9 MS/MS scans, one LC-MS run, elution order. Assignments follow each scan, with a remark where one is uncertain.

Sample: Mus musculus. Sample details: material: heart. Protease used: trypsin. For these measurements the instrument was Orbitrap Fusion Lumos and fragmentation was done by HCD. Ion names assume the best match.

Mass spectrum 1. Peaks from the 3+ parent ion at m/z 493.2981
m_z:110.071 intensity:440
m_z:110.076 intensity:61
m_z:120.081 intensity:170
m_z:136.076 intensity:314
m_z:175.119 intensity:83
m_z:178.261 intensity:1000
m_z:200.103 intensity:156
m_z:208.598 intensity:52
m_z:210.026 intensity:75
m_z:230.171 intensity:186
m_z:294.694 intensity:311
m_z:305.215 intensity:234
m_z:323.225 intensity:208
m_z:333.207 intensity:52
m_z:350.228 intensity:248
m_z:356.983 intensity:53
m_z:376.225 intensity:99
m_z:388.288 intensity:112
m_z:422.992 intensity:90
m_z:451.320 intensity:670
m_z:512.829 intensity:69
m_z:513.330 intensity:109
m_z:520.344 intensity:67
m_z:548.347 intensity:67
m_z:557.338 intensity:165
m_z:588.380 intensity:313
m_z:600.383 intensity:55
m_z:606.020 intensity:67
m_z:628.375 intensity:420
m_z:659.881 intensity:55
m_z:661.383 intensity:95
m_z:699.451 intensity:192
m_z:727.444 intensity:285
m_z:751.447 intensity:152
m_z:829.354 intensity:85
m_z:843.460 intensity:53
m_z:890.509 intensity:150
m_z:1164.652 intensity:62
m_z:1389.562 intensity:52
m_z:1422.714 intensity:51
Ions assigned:
110.071	H immonium
136.076	Y immonium
294.694	y2++
305.215	intact tag
376.225	y3++
451.320	y1+
557.338	b2+
588.380	y2+
600.383	a3+
628.375	b3+
699.451	a4+
727.444	b4+
751.447	y3+
890.509	b5+
Best match: (tmtpro)-H(ox)VAVYHK(tmtpro)
P(correct): 75%
Alternative assignments: none in contention

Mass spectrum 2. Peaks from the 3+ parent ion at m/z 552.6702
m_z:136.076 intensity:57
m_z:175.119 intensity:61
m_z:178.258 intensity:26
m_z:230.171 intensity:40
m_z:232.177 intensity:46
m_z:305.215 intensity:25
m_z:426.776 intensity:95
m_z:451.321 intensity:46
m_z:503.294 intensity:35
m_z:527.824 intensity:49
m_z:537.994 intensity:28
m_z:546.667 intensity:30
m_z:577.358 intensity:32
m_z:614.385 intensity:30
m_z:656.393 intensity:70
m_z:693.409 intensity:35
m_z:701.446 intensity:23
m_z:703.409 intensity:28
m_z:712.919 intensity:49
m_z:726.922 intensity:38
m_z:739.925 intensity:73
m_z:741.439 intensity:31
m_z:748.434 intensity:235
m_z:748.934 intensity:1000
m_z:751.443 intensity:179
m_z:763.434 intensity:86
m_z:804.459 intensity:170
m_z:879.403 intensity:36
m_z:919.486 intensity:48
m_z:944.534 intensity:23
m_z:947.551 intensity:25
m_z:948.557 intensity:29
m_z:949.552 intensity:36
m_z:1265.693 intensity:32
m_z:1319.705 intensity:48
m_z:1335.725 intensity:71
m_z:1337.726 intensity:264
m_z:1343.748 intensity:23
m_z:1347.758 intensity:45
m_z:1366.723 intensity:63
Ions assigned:
175.119	y1+
305.215	intact tag
426.776	b2++
503.294	y5+
527.824	b4++
546.667	precursor-H2O+++
577.358	b5++
656.393	b7++
703.409	y7+
741.439	b9++
804.459	y8+
919.486	y9+
Best match: (tmtpro)-K(tmtpro)DTTVTGLGR
P(correct): 99%
Alternative assignments: none in contention
Error: +1.5 ppm
Cleavages seen: 7 of 9
Order not shown by the fragments: T6-G7, L8-G9

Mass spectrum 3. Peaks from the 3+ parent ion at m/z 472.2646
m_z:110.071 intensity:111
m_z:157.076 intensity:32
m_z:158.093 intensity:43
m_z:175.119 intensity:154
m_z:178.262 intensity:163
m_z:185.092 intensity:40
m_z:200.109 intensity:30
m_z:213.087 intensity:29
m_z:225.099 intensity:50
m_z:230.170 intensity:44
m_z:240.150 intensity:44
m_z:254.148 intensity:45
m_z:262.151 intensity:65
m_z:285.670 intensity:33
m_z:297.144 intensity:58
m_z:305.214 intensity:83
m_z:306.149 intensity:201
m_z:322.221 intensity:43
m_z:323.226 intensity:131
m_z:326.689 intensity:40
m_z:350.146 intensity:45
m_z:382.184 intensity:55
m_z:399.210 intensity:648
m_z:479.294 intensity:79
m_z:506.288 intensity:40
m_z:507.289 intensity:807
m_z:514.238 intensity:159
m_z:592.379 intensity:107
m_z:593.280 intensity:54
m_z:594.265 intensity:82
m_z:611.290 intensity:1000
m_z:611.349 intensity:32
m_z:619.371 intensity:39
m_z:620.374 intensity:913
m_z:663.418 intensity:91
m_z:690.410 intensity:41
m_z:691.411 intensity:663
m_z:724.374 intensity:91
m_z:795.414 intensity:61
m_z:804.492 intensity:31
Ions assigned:
110.071	H immonium
158.093	y1-NH3+
175.119	y1+
185.092	internal PD-CO
200.109	y3++
213.087	internal PD
225.099	internal HS
262.151	y2+
297.144	y5-H2O++
305.214	intact tag
306.149	y5++
350.146	internal PDH
382.184	y3-NH3+
399.210	y3+
479.294	a1+
507.289	b1+
514.238	y4+
592.379	a2+
593.280	y5-H2O+
594.265	y5-NH3+
611.290	y5+
620.374	b2+
663.418	a3+
691.411	b3+
724.374	y6+
795.414	y7+
804.492	b4+
Best match: (tmtpro)-W(ox)LAIPDHSR
P(correct): 90%
Alternative assignments: none in contention
Error: +2.1 ppm
Cleavages seen: 8 of 8
Order not shown by the fragments: none

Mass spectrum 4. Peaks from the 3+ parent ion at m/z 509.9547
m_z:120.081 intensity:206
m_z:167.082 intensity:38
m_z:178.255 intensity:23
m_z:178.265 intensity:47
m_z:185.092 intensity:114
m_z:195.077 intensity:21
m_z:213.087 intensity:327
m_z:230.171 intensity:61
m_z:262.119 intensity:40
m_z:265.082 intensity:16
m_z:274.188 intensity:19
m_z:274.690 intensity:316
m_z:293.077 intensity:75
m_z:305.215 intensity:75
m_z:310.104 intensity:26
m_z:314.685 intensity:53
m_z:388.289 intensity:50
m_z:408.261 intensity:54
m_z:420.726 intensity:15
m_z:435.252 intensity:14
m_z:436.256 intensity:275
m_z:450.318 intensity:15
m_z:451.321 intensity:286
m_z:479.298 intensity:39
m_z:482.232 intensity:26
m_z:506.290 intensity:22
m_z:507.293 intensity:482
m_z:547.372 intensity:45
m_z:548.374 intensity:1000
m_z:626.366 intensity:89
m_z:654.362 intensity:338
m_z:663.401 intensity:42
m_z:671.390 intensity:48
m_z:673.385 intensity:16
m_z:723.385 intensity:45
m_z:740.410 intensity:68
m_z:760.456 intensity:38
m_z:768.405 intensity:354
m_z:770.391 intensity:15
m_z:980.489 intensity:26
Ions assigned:
120.081	F immonium
185.092	internal PD-CO
213.087	internal PD
262.119	internal FN
274.690	y2++
305.215	intact tag
408.261	a1+
436.256	b1+
451.321	y1+
479.298	a2+
507.293	b2+
548.374	y2+
626.366	a3+
654.362	b3+
663.401	y3+
740.410	a4+
760.456	y4+
768.405	b4+
980.489	b6+
Best match: (tmtpro)-MAFNPDPK(tmtpro)
P(correct): 99%
Alternative assignments: none in contention
Error: +0.7 ppm
Cleavages seen: 7 of 7
Order not shown by the fragments: none

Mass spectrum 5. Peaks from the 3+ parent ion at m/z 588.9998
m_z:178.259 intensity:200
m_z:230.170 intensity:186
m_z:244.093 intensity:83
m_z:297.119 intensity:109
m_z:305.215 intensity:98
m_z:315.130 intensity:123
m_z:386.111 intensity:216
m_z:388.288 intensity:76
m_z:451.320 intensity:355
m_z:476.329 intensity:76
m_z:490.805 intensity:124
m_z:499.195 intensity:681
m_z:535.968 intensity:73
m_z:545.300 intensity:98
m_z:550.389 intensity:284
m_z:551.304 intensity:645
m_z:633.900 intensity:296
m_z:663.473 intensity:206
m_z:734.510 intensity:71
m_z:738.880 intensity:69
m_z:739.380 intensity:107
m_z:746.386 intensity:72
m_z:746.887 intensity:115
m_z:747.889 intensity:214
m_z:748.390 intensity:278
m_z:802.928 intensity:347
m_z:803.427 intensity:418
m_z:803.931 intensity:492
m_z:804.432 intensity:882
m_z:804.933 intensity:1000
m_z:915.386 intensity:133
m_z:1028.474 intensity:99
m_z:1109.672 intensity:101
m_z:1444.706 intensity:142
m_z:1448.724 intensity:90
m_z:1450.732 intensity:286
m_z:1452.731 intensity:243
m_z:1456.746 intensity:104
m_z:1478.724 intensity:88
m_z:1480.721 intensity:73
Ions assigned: none
Best match: no reliable match

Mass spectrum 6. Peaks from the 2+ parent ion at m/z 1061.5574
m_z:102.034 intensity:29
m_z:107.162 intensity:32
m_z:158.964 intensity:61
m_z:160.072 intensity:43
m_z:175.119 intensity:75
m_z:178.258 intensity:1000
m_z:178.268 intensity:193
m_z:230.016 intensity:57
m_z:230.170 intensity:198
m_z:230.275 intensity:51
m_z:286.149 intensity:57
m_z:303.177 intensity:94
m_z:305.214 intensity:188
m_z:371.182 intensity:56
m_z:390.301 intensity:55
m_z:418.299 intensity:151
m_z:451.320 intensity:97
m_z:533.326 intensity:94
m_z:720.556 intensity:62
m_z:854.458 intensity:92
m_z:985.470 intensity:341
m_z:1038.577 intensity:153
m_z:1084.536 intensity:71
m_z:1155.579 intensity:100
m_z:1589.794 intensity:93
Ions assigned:
175.119	y1+
286.149	y2-NH3+
303.177	y2+
305.214	intact tag
390.301	a1+
418.299	b1+
533.326	b2+
854.458	b5+
985.470	y9+
1038.577	b7+
1084.536	y10+
1155.579	y11+
1589.794	y15+
Best match: (tmtpro)-IDFSSIAVPGTSNPQ(deam)QR
P(correct): 70%
Alternative assignments: (tmtpro)-IDFSSIAVPGTSN(deam)PQQR (confidence 15%)

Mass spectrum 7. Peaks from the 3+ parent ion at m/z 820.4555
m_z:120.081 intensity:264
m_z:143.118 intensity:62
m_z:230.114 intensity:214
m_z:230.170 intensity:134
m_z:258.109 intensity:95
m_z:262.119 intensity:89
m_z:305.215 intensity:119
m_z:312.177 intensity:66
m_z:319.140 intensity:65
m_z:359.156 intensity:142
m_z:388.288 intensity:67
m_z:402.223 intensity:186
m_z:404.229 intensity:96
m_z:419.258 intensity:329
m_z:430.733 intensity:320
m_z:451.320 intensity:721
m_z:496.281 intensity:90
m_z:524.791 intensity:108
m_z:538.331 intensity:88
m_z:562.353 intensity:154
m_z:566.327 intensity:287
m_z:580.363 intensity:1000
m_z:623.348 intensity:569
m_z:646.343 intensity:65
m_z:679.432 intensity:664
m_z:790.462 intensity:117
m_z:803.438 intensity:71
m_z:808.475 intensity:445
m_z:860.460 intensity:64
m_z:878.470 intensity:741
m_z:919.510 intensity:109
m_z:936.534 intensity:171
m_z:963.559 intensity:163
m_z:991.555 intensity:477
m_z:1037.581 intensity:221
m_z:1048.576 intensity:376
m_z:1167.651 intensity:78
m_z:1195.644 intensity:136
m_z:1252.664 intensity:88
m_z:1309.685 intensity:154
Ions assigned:
120.081	F immonium
230.114	internal TQ
258.109	internal QQ(deam)
262.119	internal GFG
305.215	intact tag
319.140	internal GFGG
359.156	internal TQQ(deam)
419.258	b1+
451.320	y1+
538.331	a2+
562.353	y2-H2O+
566.327	b2+
580.363	y2+
623.348	b3+
679.432	y3+
790.462	y4-H2O+
803.438	b5-H2O+
808.475	y4+
860.460	b6-H2O+
878.470	b6+
919.510	y5-NH3+
936.534	y5+
963.559	a7+
991.555	b7+
1037.581	y6+
1048.576	b8+
1167.651	a9+
1195.644	b9+
1252.664	b10+
1309.685	b11+
Best match: (tmtpro)-NFGPTGIGFGGLTQQ(deam)VEK(tmtpro)
P(correct): 98%
Alternative assignments: none in contention
Error: +3.8 ppm
Cleavages seen: 15 of 17
Order not shown by the fragments: P4-G6

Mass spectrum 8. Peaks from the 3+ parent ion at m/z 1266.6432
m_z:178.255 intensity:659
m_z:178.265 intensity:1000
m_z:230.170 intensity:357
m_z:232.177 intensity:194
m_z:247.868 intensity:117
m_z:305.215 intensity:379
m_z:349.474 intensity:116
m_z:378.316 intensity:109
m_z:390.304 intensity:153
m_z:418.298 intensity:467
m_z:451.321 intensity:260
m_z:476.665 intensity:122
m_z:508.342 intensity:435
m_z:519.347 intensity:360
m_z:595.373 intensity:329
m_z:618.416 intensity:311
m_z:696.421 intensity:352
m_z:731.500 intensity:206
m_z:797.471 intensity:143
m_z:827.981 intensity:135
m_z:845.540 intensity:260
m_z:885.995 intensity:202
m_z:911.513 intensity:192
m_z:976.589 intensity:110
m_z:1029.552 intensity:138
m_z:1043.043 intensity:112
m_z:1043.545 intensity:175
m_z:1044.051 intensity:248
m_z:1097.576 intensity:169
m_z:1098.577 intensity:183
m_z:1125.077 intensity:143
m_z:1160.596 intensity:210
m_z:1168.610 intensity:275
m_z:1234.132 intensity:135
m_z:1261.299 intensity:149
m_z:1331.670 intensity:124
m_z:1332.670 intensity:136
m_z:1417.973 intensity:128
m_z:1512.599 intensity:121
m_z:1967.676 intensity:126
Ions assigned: none
Best match: unidentified

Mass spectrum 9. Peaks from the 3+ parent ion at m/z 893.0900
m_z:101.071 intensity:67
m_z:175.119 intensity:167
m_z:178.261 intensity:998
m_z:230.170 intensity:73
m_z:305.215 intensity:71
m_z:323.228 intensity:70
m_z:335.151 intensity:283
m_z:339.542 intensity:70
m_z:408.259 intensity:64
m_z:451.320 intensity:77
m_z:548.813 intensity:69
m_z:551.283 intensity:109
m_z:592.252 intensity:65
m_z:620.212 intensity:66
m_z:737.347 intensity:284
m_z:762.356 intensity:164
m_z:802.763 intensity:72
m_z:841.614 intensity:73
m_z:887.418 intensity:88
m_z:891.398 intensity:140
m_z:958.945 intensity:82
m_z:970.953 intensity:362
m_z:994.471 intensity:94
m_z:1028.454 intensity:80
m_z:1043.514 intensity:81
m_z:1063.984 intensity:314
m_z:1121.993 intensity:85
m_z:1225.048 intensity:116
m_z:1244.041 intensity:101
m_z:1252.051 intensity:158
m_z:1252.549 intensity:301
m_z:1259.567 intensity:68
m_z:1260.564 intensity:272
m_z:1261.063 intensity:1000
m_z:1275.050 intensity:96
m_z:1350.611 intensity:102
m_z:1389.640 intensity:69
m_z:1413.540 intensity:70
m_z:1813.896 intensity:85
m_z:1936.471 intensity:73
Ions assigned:
101.071	Q immonium
175.119	y1+
305.215	intact tag
335.151	y2+
408.259	a1+
551.283	b2+
592.252	y4+
737.347	b4+
762.356	y6+
887.418	precursor-NH3+++
891.398	y7+
970.953	y16++
1063.984	y18++
Best match: (tmtpro)-MDADLSQLQTEVEEAVQEC(cam)R and a sodium ion in place of a proton (+21.982 Da), position not fixed by the fragments
P(correct): 40%
Alternative assignments: none in contention